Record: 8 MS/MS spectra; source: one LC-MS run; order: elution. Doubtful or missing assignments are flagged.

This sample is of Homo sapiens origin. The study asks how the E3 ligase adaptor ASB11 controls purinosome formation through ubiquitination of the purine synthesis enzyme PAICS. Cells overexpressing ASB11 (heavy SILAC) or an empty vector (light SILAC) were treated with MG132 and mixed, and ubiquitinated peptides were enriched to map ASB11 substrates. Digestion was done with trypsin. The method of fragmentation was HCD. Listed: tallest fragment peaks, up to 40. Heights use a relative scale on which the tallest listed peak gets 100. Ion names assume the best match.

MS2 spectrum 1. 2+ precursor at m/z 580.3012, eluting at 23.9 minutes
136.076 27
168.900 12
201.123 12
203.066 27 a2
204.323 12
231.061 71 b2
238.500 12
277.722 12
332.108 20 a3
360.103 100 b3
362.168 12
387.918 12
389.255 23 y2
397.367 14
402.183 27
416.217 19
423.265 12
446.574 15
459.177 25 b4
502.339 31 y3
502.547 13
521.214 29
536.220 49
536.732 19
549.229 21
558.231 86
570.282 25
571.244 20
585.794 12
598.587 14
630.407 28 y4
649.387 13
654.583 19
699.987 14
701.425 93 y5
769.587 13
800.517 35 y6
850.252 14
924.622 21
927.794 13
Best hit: DDEVAQLKK[GG] - likely, 65%; DDEVAQLK[GG]K - long shot, 30%
Too few site-determining ions to place the modification firmly.

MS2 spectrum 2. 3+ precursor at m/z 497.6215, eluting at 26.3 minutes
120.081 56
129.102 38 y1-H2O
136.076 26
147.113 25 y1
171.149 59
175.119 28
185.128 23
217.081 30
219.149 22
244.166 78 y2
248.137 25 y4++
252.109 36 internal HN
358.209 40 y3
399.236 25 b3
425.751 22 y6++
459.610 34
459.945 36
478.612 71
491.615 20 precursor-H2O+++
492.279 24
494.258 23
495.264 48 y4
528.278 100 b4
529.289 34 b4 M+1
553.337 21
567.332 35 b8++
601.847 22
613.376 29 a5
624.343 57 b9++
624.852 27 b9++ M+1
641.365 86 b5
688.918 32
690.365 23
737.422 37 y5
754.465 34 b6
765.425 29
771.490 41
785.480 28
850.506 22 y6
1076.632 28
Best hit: RELELLK[GG]HNPK - near certain, 99%

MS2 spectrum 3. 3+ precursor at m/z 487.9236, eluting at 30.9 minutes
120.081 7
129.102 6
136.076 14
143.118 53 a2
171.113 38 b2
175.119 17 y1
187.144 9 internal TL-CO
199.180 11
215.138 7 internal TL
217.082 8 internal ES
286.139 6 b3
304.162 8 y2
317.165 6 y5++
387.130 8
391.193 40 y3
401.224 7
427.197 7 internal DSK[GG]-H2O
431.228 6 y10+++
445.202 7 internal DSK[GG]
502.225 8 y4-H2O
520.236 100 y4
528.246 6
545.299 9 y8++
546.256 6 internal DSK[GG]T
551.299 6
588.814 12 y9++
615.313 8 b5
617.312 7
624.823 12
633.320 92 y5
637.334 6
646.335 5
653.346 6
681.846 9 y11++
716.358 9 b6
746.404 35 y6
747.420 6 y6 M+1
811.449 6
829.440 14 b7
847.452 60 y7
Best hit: VADSK[GG]TLLESER - near certain, 99%

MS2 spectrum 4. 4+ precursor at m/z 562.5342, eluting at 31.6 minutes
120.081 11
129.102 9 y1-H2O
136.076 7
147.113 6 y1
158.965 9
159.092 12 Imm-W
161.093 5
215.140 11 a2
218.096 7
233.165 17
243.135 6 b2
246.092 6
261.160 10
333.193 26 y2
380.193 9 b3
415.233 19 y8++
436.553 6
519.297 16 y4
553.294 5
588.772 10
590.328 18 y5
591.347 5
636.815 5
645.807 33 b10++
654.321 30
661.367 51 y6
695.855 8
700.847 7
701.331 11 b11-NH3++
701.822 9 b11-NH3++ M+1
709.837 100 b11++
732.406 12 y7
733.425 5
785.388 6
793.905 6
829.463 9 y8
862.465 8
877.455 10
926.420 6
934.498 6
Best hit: IEHLK[GG]EHSSDQPAAASVWK - near certain, 99%

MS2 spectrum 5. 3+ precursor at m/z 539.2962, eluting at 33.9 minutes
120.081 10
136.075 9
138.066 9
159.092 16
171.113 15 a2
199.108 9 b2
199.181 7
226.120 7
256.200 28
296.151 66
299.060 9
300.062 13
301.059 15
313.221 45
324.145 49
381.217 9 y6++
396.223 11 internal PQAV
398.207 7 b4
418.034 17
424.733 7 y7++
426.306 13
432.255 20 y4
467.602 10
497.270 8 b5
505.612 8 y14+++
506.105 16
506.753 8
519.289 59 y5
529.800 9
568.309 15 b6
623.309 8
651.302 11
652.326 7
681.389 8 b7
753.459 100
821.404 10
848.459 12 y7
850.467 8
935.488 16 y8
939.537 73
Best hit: TPQAVALSSK[GG]SGLSR - near certain, 99%

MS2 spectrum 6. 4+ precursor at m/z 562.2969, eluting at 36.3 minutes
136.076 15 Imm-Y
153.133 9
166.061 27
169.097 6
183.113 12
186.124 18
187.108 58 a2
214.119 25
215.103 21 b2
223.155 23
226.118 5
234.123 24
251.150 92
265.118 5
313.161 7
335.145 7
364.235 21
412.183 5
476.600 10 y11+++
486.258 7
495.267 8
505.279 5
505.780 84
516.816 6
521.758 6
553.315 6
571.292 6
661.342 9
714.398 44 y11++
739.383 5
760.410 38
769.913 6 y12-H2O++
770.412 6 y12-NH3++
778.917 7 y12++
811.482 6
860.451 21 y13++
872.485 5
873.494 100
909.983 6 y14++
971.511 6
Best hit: DVVNVYEPQLQHHVAQKK[GG] - toss-up, 60%; DVVNVYEPQLQHHVAQK[GG]K - long shot, 30%
Too few site-determining ions to place the modification firmly.

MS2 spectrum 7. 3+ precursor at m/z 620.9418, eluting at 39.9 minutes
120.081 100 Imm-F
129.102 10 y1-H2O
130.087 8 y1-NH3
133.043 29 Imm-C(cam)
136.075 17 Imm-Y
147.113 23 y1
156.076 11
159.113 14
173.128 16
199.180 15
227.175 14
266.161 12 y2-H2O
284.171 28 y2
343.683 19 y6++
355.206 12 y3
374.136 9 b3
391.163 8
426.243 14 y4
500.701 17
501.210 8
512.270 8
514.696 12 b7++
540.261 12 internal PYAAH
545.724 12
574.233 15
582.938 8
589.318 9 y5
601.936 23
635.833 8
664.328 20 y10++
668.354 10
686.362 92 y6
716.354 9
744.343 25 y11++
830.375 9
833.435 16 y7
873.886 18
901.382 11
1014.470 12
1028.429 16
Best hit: [Gln->pyro-Glu]-QDFC[Carbamidomethyl]K[GG]DHFPYAAHK - near certain, 99%

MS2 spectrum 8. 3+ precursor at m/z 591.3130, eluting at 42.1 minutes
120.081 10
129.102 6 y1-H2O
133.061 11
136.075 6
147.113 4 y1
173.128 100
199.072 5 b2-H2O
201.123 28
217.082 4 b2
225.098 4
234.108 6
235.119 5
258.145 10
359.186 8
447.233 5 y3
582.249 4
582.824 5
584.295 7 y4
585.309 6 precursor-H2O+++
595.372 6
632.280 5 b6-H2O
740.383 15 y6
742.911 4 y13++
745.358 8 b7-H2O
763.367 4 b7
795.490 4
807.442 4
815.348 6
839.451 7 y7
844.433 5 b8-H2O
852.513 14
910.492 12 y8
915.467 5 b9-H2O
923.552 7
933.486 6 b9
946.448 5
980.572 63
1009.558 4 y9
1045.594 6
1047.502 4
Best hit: ESAPHQIVAVGVHWNK - near certain, 99%